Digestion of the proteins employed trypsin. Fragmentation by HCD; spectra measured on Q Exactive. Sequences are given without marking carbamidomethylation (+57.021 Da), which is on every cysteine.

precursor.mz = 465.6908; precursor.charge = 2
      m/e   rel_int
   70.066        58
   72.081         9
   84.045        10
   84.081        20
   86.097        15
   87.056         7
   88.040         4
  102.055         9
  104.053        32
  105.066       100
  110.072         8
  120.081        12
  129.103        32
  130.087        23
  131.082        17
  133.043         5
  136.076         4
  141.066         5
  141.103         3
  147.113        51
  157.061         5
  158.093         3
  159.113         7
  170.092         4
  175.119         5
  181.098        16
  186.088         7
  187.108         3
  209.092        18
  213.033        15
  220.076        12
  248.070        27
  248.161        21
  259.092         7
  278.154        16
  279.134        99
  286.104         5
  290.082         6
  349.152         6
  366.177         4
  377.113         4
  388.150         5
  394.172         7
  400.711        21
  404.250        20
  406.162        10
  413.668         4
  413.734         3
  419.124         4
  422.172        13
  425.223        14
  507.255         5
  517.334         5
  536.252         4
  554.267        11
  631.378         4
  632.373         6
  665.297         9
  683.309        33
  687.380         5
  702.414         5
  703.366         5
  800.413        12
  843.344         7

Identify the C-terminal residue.
Lysine [K].

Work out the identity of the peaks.
147.113: y1; 683.309: y5; 104.053: Imm-M; 129.103: y1-H2O; 248.070: b2; 130.087: y1-NH3; 84.081: Imm-K-NH3; 278.154: y2; 425.223: y3; 422.172: y6 2+; 120.081: Imm-F; 220.076: a2; 554.267: y4; 406.162: EEF internal; 84.045: Imm-E-H2O; 102.055: Imm-E; 665.297: y5-H2O; 843.344: y6; 133.043: Imm-C(cam); 388.150: EEF-H2O internal; 419.124: CEE internal; 536.252: y4-H2O; 377.113: b3

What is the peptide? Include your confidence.
SCEEFMK
Confidence: 99%

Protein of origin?
Calbindin (Calb1, P12658), residues 99 to 105.

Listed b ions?
b2 and b3.

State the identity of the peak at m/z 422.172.
The signal at m/z 422.172 corresponds to y6 2+, namely the last 6 residues (CEEFMK), charge 2+.

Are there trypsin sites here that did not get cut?
The peptide contains none.